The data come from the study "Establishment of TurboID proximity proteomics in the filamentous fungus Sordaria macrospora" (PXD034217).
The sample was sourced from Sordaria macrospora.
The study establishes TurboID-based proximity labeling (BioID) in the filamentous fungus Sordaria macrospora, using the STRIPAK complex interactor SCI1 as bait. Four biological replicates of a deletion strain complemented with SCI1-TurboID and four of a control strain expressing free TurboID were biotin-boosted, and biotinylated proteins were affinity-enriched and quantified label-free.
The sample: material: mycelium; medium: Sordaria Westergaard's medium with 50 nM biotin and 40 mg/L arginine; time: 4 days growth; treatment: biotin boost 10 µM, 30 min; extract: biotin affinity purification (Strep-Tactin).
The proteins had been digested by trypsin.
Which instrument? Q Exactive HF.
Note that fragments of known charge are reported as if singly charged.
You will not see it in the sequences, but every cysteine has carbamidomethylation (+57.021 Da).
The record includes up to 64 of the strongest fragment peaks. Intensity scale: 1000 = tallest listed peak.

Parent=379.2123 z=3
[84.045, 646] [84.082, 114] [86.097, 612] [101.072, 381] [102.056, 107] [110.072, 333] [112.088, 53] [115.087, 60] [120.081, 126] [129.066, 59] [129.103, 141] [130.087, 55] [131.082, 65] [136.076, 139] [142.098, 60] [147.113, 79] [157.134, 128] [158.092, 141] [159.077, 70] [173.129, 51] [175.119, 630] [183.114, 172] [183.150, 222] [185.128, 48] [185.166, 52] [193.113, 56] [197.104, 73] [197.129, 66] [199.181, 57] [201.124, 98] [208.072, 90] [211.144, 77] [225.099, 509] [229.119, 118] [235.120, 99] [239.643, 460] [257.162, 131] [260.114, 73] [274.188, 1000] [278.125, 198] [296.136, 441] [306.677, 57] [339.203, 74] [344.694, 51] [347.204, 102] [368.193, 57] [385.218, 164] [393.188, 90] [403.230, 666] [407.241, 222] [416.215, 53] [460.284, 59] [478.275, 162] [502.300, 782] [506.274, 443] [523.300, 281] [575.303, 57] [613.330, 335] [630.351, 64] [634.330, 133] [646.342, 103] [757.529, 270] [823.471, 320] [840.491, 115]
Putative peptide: ASHPIQVEVR (99%)
Modified residues: none
Chemical formula: C49H82N16O15
Precursor mass error: +0.5 ppm
Explained intensity: 74%
Backbone bonds with an ion: 8 of 9
Protein: Leukotriene A-4 hydrolase homolog (SMACR_09169, A0A8S9A0X3)
Position in protein: 519-528
Observed mass: 1134.615 Da
Order not fixed by the main ion series: A1-S2
Annotation: 175.119: y1, 274.188: y2, 403.230: y3, 502.300: y4, 630.351: y5, 840.491: y7, 159.077: b2, 296.136: b3, 393.188: b4, 506.274: b5, 634.330: b6, 158.092: y1-NH3, 257.162: y2-NH3, 385.218: y3-H2O, 193.113: y3-H2O++, 613.330: y5-NH3, 306.677: y5-H2O++, 823.471: y7-NH3, 278.125: b3-H2O, 131.082: a2, 478.275: a5, 183.150: int. PI-CO, 197.104: int. SH-CO, 201.124: int. VE-CO, 211.144: int. PI, 225.099: int. SH, 229.119: int. VE, 235.120: int. HP, 339.203: int. PIQ, 84.045: immonium E-H2O, 86.097: immonium L/I, 101.072: immonium Q, 102.056: immonium E, 110.072: immonium H, 112.088: immonium R-NH3